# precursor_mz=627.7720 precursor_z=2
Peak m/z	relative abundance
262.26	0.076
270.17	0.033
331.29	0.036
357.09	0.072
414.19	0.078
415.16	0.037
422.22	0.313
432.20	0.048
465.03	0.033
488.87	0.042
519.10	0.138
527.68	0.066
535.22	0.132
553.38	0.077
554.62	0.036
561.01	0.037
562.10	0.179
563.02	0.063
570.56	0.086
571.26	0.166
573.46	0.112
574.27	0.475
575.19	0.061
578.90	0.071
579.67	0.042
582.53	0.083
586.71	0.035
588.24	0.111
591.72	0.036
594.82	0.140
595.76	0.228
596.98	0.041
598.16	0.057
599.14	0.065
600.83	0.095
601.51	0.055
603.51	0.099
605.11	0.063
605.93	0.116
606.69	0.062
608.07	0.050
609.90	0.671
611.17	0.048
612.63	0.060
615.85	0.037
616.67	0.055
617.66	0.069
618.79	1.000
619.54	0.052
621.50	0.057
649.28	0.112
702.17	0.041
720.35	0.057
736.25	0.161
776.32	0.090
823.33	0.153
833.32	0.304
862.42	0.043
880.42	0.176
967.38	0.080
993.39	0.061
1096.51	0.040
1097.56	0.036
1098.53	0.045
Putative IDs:
  (ac)-ASSSGSSNIC(cam)SR, near certain
PTMs: acetylation on the N-terminus and carbamidomethylation on C10
Calculated monoisotopic mass: 1253.5306 Da
Backbone bonds with an ion: 10 of 11
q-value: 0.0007
Neutral mass: 1253.529 Da
Annotated peaks:
262.26: y2
270.17: b3-H2O
357.09: b4-H2O
414.19: b5-H2O
422.22: y3
432.20: b5
519.10: b6
527.68: y10++
535.22: y4
571.26: y11++
588.24: b7-H2O
618.79: prec-H2O++
649.28: y5
702.17: b8-H2O
720.35: b8
736.25: y6
823.33: y7
833.32: b9
862.42: y8-H2O
880.42: y8
967.38: y9
993.39: b10

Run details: The sample material stems from Rattus norvegicus. Enzyme: trypsin. Which instrument and fragmentation? Orbitrap Fusion Lumos and CID. Fragment tolerance: 0.5 m/z.